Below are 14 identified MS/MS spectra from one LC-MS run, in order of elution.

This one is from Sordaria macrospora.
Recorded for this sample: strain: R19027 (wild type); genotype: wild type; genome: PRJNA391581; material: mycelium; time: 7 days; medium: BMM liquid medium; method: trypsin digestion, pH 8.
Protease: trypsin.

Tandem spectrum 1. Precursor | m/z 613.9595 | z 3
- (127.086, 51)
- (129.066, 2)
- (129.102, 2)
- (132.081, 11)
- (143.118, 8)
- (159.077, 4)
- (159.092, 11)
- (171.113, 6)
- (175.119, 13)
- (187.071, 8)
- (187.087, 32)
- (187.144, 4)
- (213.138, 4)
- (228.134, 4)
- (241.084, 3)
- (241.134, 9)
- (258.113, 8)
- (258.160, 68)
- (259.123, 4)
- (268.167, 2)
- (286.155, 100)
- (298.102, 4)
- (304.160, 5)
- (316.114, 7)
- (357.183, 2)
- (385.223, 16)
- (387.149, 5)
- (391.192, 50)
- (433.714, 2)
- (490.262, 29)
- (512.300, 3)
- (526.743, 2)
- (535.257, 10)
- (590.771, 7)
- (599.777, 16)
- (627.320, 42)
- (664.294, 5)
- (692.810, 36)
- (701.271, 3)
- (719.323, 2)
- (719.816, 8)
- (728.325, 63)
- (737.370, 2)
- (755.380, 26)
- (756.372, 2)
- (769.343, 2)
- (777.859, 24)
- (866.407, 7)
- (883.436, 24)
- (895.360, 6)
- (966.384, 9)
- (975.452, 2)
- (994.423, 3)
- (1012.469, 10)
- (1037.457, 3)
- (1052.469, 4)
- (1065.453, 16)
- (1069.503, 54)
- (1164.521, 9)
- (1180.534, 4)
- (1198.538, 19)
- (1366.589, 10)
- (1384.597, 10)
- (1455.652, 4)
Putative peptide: VWVAGEEGEQQHVSER (very high, 99%)
Mods: none
Organism: Sordaria macrospora
Stretches of unproven order: V1-W2
Peaks accounted for:
internal AG 129.066
internal VA-CO 143.118
internal GE-CO 159.077
immonium W 159.092
internal VA 171.113
y1 175.119
internal GE 187.071
internal VAG 228.134
a2 258.160
b2 286.155
internal GEE-H2O 298.102
y2 304.160
internal GEE 316.114
b3 385.223
internal AGEE 387.149
y3 391.192
y7-NH3++ 433.714
y4 490.262
y9-NH3++ 526.743
y9++ 535.257
y10-H2O++ 590.771
y10++ 599.777
y5 627.320
y11++ 664.294
y12++ 692.810
y13-H2O++ 719.323
y13-NH3++ 719.816
y13++ 728.325
y6-H2O 737.370
y6 755.380
y14-NH3++ 769.343
y14++ 777.859
y7-NH3 866.407
y7 883.436
y8 1012.469
y9-NH3 1052.469
y9 1069.503
y10-H2O 1180.534
y10 1198.538
y12-H2O 1366.589
y12 1384.597
y13 1455.652

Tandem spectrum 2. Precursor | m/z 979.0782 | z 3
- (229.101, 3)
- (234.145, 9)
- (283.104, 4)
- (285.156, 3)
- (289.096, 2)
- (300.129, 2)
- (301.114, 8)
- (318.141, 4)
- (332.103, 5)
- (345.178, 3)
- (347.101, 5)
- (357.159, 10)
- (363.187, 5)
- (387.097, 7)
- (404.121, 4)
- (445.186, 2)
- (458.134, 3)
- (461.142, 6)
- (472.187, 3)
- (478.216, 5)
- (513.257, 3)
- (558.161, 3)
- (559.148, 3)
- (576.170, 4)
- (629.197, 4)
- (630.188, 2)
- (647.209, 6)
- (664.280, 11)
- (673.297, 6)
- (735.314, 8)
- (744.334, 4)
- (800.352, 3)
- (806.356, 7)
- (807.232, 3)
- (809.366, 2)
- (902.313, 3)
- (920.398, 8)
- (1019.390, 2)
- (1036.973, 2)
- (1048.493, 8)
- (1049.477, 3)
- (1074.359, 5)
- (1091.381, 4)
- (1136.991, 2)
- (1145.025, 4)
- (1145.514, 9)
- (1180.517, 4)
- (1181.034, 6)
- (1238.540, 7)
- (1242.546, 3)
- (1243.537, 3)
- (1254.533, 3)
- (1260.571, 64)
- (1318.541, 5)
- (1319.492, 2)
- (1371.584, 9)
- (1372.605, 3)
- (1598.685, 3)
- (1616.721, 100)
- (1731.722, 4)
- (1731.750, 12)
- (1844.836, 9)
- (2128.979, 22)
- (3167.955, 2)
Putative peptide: GDQC[+57.0215]DAC[+57.0215]GNLLDPMQPDKNAAGEDESK (very high, 99%)
Mods: carbamidomethylation on C4 and carbamidomethylation on C7
Organism: Sordaria macrospora
Stretches of unproven order: G1-Q3, G8-L10, P13-Q15, P16-D17, G22-E23, S26-K27
Peaks accounted for:
internal PM 229.101
y2 234.145
b3-H2O 283.104
internal GNL 285.156
internal QC[+57.0215] 289.096
b3 301.114
internal C[+57.0215]GN 332.103
y3-H2O 345.178
internal C[+57.0215]DA 347.101
internal PMQ 357.159
y3 363.187
internal DQC[+57.0215] 404.121
internal C[+57.0215]GNL 445.186
b4 461.142
internal DPMQ 472.187
y4 478.216
b5-H2O 558.161
b5-NH3 559.148
b5 576.170
b6-H2O 629.197
b6-NH3 630.188
b6 647.209
y6 664.280
y7 735.314
y15-NH3++ 800.352
y8 806.356
b7 807.232
y9 920.398
y10 1048.493
b10-NH3 1074.359
b10 1091.381
y21++ 1145.025
y11-H2O 1145.514
y22++ 1180.517
y12-H2O 1242.546
y12-NH3 1243.537
y12 1260.571
b12 1319.492
y13-NH3 1371.584
y15 1616.721
y16 1731.750
y17 1844.836
y20 2128.979

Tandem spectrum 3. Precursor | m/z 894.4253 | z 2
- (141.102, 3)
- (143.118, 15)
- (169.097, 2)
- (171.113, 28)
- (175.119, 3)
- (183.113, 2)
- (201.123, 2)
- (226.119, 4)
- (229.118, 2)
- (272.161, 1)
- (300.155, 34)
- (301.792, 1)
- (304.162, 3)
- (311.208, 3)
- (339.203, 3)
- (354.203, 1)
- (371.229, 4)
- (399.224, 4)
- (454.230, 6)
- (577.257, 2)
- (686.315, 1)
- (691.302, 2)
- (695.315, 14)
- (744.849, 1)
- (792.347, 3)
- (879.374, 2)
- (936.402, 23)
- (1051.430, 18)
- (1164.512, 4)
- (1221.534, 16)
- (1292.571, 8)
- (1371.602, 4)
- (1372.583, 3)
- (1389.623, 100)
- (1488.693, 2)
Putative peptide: GLEVPAGLDGSTNGSEER (very high, 99%)
Mods: none
Organism: Sordaria macrospora
Stretches of unproven order: G1-L2, G14-E16
Peaks accounted for:
internal PA-CO 141.102
a2 143.118
internal PA 169.097
b2 171.113
y1 175.119
internal EV-CO 201.123
internal PAG 226.119
internal EV 229.118
a3 272.161
b3 300.155
y2 304.162
internal PAGL 339.203
a4 371.229
b4 399.224
internal PAGLD 454.230
y5 577.257
y14-H2O++ 686.315
y6 691.302
y14++ 695.315
y15++ 744.849
y7 792.347
y8 879.374
y9 936.402
y10 1051.430
y11 1164.512
y12 1221.534
y13 1292.571
y14-H2O 1371.602
y14 1389.623
y15 1488.693

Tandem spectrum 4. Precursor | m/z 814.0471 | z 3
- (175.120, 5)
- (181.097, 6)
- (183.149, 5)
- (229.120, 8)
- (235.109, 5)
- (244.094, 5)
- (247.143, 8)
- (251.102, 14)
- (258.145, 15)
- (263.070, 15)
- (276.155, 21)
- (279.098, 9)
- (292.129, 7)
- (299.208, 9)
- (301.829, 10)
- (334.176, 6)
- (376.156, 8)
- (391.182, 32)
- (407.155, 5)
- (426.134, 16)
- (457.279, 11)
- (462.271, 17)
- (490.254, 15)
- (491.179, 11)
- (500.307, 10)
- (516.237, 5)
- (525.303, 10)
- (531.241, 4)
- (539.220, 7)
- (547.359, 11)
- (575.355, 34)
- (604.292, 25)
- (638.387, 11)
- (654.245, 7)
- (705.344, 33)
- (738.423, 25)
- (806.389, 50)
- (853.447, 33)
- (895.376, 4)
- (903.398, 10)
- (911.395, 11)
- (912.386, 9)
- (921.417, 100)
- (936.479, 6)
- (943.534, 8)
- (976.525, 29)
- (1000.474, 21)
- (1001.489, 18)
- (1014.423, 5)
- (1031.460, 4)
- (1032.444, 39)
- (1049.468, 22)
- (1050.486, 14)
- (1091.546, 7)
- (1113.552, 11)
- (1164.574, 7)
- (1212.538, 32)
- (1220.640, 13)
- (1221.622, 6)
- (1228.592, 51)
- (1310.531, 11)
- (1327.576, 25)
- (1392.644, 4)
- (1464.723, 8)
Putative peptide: KVAYLYDM[+15.9949]IDYQDTTNVDEK (very high, 99%)
Mods: oxidation on M8
Organism: Sordaria macrospora
Stretches of unproven order: K1-A3, E19-K20
Peaks accounted for:
internal ID 229.120
internal AY 235.109
internal QD 244.094
internal YD-CO 251.102
y2-H2O 258.145
internal DM[+15.9949] 263.070
y2 276.155
internal YD 279.098
internal YQ 292.129
b3 299.208
internal VAY 334.176
internal DM[+15.9949]I 376.156
y3 391.182
internal DYQ 407.155
internal YDM[+15.9949] 426.134
b4 462.271
y4 490.254
internal DM[+15.9949]ID 491.179
y9-H2O++ 516.237
internal LYDM[+15.9949] 539.220
a5 547.359
b5 575.355
y5 604.292
y6 705.344
b6 738.423
y7 806.389
b7 853.447
y8-H2O 903.398
y8 921.417
b8-CH4SO 936.479
b8 1000.474
y9-H2O 1031.460
y9-NH3 1032.444
y9 1049.468
y10 1212.538
b10 1228.592
y11-NH3 1310.531
y11 1327.576

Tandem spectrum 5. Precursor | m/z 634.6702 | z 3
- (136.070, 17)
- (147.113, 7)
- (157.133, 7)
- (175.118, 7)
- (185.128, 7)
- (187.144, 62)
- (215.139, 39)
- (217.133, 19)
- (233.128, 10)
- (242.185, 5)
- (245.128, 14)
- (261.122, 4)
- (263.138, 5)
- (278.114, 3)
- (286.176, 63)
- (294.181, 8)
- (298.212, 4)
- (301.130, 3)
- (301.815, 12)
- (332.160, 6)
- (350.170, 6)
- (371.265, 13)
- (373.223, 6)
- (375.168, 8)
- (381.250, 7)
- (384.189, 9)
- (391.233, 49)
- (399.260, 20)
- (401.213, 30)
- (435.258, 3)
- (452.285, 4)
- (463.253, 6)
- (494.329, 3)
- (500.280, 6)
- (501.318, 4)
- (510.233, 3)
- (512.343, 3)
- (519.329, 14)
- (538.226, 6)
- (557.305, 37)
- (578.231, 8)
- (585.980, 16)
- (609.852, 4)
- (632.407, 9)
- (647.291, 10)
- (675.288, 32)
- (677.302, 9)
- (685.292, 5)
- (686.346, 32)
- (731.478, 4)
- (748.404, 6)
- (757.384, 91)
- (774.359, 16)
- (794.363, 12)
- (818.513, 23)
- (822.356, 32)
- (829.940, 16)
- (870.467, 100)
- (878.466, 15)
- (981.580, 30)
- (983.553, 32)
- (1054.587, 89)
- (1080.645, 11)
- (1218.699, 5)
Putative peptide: FPYNYHVYSVIKPFK (very high, 99%)
Mods: none
Organism: Sordaria macrospora
Stretches of unproven order: F1-P2, Y3-Y5
Peaks accounted for:
y1 147.113
a2 217.133
b2 245.128
y2 294.181
internal VYS-H2O 332.160
internal VYS 350.170
y3-H2O 373.223
internal PYN 375.168
y3 391.233
internal YSVI 463.253
y4-H2O 501.318
y4 519.329
internal PYNY 538.226
y5 632.407
internal PYNYH 675.288
b5 685.292
y6 731.478
internal PYNYHV 774.359
a6 794.363
y7 818.513
b6 822.356
y8 981.580
y9 1080.645
Another precursor seems to contribute: TIAIIAEGVPER (2+, m/z 634.86): y1 175.118, b2 215.139, b3 286.176, b4 399.260, y3 401.213, y4 500.280, b5 512.343, y5 557.305, y6 686.346, y7 757.384, y8 870.467, y9 983.553, y10 1054.587

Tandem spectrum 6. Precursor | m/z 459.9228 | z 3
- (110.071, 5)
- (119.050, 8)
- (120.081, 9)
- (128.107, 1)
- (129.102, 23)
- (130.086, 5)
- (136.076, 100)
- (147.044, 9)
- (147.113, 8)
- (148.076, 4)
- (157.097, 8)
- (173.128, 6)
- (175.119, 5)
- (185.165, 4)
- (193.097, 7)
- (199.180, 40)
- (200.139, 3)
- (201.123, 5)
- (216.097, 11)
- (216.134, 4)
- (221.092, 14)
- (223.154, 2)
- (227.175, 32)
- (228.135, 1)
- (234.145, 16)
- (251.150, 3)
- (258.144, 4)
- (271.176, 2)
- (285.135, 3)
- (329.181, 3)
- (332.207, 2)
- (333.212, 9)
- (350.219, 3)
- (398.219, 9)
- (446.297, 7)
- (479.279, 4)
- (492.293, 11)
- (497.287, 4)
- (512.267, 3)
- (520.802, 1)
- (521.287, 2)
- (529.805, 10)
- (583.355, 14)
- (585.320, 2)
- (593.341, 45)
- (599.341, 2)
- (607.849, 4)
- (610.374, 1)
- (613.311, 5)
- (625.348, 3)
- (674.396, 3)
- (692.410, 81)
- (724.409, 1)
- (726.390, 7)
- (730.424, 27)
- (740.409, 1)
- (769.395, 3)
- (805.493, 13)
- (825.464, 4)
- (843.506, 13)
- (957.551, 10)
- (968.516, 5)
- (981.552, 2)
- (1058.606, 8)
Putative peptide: YGVTNLFHIVSK (very high, 99%)
Mods: none
Organism: Sordaria macrospora
Stretches of unproven order: none
Peaks accounted for:
immonium H 110.071
immonium F 120.081
y1-H2O 129.102
y1-NH3 130.086
immonium Y 136.076
y1 147.113
internal GV 157.097
internal VT-CO 173.128
a2 193.097
internal NL-CO 200.139
internal VT 201.123
internal TN 216.097
y2-H2O 216.134
b2 221.092
internal HI-CO 223.154
internal NL 228.135
y2 234.145
internal HI 251.150
internal GVT 258.144
internal FH 285.135
internal TNL 329.181
y3 333.212
internal HIV 350.219
internal LFH 398.219
y4 446.297
y8++ 479.279
internal FHIV 497.287
y9-H2O++ 520.802
y9-NH3++ 521.287
y9++ 529.805
y5 583.355
y11-NH3++ 599.341
y11++ 607.849
y6 730.424
y7 843.506
y8 957.551
y9 1058.606

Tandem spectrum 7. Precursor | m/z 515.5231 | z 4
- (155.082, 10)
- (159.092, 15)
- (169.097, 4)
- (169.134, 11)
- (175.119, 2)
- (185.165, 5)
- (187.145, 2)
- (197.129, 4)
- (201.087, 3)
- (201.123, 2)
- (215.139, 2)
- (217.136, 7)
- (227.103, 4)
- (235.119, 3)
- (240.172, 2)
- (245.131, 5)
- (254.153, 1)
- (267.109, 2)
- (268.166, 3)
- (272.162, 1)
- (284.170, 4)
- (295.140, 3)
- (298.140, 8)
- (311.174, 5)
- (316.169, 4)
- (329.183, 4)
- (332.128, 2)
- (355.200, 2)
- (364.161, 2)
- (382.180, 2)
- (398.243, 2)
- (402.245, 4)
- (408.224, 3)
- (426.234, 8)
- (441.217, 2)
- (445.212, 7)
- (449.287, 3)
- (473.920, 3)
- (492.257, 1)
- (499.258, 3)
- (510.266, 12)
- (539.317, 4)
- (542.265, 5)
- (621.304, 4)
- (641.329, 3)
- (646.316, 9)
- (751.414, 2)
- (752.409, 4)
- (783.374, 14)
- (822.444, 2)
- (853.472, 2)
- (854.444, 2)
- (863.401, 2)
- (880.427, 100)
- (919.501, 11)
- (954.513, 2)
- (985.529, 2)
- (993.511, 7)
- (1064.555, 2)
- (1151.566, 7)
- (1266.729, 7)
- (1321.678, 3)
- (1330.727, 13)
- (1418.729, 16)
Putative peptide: LMAEPVPGISAIPHEDNLR (very high, 99%)
Mods: none
Organism: Sordaria macrospora
Stretches of unproven order: L1-M2, G8-S10, E15-D16, N17-L18
Peaks accounted for:
internal PG 155.082
internal PV-CO 169.134
y1 175.119
internal PV 197.129
internal AE 201.087
internal IS 201.123
a2 217.136
internal EP 227.103
internal PH 235.119
b2 245.131
internal HE 267.109
internal PGI 268.166
internal ISA 272.162
internal AEP 298.140
b3 316.169
internal GISA 329.183
internal MAE 332.128
internal PGIS 355.200
internal PHE 364.161
y3 402.245
internal PGISA 426.234
b4 445.212
y4-H2O 499.258
internal PGISAI 539.317
b5 542.265
b6 641.329
y5 646.316
y6 783.374
y7-NH3 863.401
y7 880.427
y8 993.511
y9 1064.555
y12 1321.678
y13 1418.729
Another precursor seems to contribute: VLEHILM[+15.9949]TWPALQPEHK (4+, m/z 515.28): y2 284.170, y4 510.266, y6 751.414, y7 822.444, y8 919.501

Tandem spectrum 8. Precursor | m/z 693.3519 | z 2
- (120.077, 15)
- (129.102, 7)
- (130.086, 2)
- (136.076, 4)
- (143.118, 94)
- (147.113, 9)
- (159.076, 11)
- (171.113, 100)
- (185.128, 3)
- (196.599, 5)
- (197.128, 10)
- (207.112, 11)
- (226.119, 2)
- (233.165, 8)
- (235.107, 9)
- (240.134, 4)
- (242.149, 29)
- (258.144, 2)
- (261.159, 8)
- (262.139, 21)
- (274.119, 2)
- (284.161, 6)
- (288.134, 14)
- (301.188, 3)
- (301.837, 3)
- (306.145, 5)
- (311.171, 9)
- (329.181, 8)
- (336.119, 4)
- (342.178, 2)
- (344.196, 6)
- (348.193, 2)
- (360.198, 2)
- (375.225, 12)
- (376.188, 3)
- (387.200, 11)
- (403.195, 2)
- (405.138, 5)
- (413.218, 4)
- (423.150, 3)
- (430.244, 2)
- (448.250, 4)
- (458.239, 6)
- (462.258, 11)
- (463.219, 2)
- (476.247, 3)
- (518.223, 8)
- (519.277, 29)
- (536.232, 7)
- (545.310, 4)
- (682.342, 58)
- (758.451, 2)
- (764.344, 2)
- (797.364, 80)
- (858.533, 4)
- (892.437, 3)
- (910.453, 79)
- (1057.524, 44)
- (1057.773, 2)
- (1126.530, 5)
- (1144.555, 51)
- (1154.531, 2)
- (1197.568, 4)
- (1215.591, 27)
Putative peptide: GLASFLDYGSIDK (very high, 99%)
Mods: none
Organism: Sordaria macrospora
Stretches of unproven order: G1-L2
Peaks accounted for:
y1-H2O 129.102
y1-NH3 130.086
immonium Y 136.076
a2 143.118
y1 147.113
internal AS 159.076
b2 171.113
internal LA 185.128
internal SF-CO 207.112
internal FL-CO 233.165
internal SF 235.107
internal GSI-H2O 240.134
b3 242.149
internal GSI 258.144
internal FL 261.159
y2 262.139
internal ASF-H2O 288.134
a4 301.188
internal ASF 306.145
b4-H2O 311.171
b4 329.181
internal DYG 336.119
internal SFL 348.193
y3 375.225
internal FLD 376.188
internal DYGS 423.150
b5-H2O 458.239
y4 462.258
internal SFLD 463.219
b5 476.247
y5 519.277
y6 682.342
y7 797.364
y8-H2O 892.437
y8 910.453
y9 1057.524
y10-H2O 1126.530
y10 1144.555
y11-H2O 1197.568
y11 1215.591

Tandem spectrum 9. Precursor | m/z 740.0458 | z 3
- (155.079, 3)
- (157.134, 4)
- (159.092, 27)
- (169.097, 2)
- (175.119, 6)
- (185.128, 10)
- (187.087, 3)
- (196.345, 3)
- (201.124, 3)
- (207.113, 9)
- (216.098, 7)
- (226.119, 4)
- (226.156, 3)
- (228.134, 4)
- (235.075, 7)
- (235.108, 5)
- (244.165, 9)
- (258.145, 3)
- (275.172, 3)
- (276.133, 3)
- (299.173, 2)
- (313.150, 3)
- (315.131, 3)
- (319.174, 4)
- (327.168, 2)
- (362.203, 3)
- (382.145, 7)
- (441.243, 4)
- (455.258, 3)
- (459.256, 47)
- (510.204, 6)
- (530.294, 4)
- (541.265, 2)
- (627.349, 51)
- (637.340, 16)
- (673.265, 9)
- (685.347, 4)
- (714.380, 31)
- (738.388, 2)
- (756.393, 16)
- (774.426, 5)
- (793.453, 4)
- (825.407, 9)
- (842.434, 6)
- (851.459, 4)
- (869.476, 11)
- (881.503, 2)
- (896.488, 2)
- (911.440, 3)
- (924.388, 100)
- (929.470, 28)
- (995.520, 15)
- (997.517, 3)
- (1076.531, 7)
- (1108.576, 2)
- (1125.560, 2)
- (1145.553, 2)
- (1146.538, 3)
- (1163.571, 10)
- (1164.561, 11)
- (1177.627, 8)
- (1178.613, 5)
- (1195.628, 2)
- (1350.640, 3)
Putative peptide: LAVQADSALWSFSQSPAPSQK (very high, 99%)
Mods: none
Organism: Sordaria macrospora
Stretches of unproven order: L1-A2, V3-S7, Q20-K21
Peaks accounted for:
a2 157.134
immonium W 159.092
internal PA 169.097
b2 185.128
internal SF-CO 207.113
internal SQ 216.098
internal VQ 228.134
internal SF 235.108
y2-NH3 258.145
y2 275.172
internal AVQ 299.173
internal QSP 313.150
internal QAD 315.131
y3 362.203
y4-H2O 441.243
y4 459.256
y5 530.294
y6 627.349
b7 685.347
y7 714.380
b8-H2O 738.388
b8 756.393
y8-NH3 825.407
y8 842.434
b9-H2O 851.459
b9 869.476
y9 929.470
y10 1076.531
b11-NH3 1125.560
y11-H2O 1145.553
y11-NH3 1146.538
y11 1163.571

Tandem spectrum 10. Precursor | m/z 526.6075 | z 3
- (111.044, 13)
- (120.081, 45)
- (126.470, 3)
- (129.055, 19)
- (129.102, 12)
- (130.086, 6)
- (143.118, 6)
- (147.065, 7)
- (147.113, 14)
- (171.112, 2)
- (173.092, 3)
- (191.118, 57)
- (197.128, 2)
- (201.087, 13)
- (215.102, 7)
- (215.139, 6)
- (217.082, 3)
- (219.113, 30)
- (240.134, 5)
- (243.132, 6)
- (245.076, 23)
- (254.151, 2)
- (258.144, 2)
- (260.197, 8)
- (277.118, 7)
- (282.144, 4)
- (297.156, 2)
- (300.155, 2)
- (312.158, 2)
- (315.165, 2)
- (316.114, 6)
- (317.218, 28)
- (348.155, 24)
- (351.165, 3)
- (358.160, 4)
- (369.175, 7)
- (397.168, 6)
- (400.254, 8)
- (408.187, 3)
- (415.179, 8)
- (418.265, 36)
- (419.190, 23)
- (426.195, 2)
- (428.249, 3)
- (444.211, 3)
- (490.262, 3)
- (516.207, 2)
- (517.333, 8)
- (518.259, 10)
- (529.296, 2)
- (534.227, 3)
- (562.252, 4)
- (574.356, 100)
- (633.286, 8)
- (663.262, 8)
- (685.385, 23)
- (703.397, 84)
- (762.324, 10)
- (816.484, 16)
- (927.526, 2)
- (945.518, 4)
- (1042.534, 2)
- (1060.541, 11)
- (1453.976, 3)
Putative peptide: AFEAVDELEGVTGLK (very high, 99%)
Mods: none
Organism: Sordaria macrospora
Stretches of unproven order: A1-F2
Peaks accounted for:
immonium F 120.081
y1-H2O 129.102
y1-NH3 130.086
internal AV-CO 143.118
y1 147.113
internal AV 171.112
internal EA-CO 173.092
a2 191.118
internal EA 201.087
internal VD 215.102
internal EL-CO 215.139
internal DE-CO 217.082
b2 219.113
internal GVT-H2O 240.134
internal EL 243.132
internal DE 245.076
internal GVT 258.144
y2 260.197
internal FE 277.118
internal EAV-H2O 282.144
internal EAV 300.155
internal GVTG 315.165
y3 317.218
b3 348.155
internal DEL 358.160
y4-H2O 400.254
internal EAVD 415.179
y4 418.265
b4 419.190
a5 490.262
y5 517.333
b5 518.259
y6 574.356
b6 633.286
y7-H2O 685.385
y7 703.397
b7 762.324
y8 816.484
y9 945.518
y10-H2O 1042.534
y10 1060.541

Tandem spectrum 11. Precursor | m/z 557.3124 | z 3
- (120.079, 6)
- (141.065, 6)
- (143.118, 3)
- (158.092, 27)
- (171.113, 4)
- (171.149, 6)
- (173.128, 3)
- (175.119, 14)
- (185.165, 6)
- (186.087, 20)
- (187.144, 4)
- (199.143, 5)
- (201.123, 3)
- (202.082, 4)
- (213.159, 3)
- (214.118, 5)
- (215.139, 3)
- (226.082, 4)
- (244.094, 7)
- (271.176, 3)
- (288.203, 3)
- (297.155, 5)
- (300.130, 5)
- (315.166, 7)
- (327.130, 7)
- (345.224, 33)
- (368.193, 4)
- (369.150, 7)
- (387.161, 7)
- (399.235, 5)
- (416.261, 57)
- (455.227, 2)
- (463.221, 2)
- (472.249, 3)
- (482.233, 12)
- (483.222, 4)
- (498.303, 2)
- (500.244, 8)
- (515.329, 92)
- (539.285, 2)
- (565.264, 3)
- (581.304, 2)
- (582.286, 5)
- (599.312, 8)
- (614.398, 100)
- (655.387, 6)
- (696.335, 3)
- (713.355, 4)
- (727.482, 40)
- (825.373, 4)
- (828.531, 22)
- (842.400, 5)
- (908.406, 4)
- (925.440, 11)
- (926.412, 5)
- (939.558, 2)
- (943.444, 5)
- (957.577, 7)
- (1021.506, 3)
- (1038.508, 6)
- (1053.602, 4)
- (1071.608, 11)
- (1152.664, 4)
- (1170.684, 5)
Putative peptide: NANSIVNETLVVAGLR (very high, 99%)
Mods: none
Organism: Sordaria macrospora
Stretches of unproven order: N1-A2
Peaks accounted for:
internal VA-CO 143.118
a2 158.092
internal VA 171.113
internal VV-CO 171.149
internal SI-CO 173.128
y1 175.119
internal IV-CO 185.165
b2 186.087
internal TL-CO 187.144
internal VV 199.143
internal SI 201.123
internal NS 202.082
internal IV 213.159
internal VN 214.118
internal TL 215.139
internal NE-H2O 226.082
internal NE 244.094
y2-NH3 271.176
y2 288.203
internal NSI-H2O 297.155
b3 300.130
internal NSI 315.166
y3 345.224
b4-H2O 369.150
b4 387.161
y4-NH3 399.235
y4 416.261
a5 472.249
b5-H2O 482.233
b5-NH3 483.222
y5-NH3 498.303
b5 500.244
y5 515.329
b6-H2O 581.304
b6-NH3 582.286
b6 599.312
y6 614.398
b7-NH3 696.335
b7 713.355
y7 727.482
b8-NH3 825.373
y8 828.531
b8 842.400
b9-H2O 925.440
b9-NH3 926.412
y9-H2O 939.558
b9 943.444
y9 957.577
y10-H2O 1053.602
y10 1071.608
y11-H2O 1152.664
y11 1170.684

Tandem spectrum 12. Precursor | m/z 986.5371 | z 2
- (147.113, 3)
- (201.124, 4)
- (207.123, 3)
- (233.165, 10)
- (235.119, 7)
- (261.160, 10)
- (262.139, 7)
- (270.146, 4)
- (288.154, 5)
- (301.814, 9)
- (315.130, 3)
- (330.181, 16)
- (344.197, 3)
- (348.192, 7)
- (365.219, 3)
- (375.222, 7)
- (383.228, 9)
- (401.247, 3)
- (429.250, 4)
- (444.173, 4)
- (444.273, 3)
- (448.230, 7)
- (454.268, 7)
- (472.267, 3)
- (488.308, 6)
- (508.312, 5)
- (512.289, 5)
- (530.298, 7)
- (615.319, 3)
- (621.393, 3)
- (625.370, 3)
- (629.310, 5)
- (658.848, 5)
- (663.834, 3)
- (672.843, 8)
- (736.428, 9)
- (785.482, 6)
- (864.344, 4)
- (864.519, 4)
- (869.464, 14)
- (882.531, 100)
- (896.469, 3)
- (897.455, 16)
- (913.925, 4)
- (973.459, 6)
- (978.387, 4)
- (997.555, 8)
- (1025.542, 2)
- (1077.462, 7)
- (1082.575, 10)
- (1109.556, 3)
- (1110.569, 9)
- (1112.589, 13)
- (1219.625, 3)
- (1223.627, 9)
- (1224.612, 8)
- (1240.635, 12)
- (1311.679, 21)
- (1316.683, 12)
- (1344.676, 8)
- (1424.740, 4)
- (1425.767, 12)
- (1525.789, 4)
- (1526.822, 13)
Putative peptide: FLSVTLAQDDPPSLLLDK (very high, 99%)
Mods: none
Organism: Sordaria macrospora
Stretches of unproven order: F1-L2, V4-L6, P12-L14
Peaks accounted for:
y1 147.113
internal LS 201.124
a2 233.165
b2 261.160
y2 262.139
internal SVT-H2O 270.146
internal SVT 288.154
internal AQD 315.130
b3-H2O 330.181
b3 348.192
y3 375.222
b4-H2O 429.250
y4 488.308
internal PPSLL 508.312
b5-H2O 530.298
internal PPSLLL 621.393
y7 785.482
y8-H2O 864.519
y8 882.531
y9 997.555
y10 1112.589
y11-NH3 1223.627
y11 1240.635
y12 1311.679

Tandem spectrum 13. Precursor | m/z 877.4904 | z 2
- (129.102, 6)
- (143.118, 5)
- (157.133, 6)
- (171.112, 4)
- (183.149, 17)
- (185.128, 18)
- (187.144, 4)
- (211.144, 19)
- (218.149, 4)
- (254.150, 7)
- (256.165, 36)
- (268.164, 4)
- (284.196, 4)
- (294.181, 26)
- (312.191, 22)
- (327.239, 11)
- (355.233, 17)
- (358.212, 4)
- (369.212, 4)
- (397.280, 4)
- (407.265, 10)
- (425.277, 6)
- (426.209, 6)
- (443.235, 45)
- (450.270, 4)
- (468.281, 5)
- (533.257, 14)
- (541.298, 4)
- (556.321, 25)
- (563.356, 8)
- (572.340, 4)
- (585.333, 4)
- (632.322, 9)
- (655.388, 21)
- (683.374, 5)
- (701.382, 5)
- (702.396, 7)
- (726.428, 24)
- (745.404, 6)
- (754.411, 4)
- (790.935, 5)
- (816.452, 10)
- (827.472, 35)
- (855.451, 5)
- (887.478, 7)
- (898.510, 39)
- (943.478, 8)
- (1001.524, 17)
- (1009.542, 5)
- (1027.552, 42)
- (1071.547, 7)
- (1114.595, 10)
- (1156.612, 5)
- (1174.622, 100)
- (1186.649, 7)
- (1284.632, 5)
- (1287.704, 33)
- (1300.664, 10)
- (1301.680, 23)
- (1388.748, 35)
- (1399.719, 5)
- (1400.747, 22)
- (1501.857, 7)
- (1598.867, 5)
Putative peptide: ALAVVDALNAALVAEDAK (very high, 99%)
Mods: none
Organism: Sordaria macrospora
Stretches of unproven order: A1-L2, D6-A7, A14-D16, A17-K18
Peaks accounted for:
y1-H2O 129.102
a2 157.133
b2 185.128
y2 218.149
b3 256.165
a4 327.239
b4 355.233
y5 533.257
y6 632.322
y7 745.404
y8 816.452
y9 887.478
y10 1001.524
y11 1114.595
y13 1300.664
y14 1399.719

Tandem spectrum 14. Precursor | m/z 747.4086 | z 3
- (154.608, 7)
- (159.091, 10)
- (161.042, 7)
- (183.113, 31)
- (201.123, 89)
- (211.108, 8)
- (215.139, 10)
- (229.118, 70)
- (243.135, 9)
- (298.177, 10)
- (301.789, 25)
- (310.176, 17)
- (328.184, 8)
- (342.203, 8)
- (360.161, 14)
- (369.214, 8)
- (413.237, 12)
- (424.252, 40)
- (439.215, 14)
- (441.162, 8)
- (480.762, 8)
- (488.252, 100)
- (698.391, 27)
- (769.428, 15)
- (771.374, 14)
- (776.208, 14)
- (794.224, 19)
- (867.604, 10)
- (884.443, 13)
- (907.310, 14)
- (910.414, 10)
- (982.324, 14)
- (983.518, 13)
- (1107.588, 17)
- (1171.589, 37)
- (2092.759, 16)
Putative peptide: EVVELAITTLSTVLSM[+15.9949]DFKK (high, 90%)
Mods: oxidation on M16
Organism: Sordaria macrospora
Stretches of unproven order: E1-V2, E4-L10, S11-T12, S15-K20
Peaks accounted for:
a2 201.123
b2-H2O 211.108
b2 229.118
b3-H2O 310.176
b3 328.184
internal VEL 342.203
internal VELA 413.237
b4-H2O 439.215
y6 771.374
y7 884.443
y8 983.518
y10 1171.589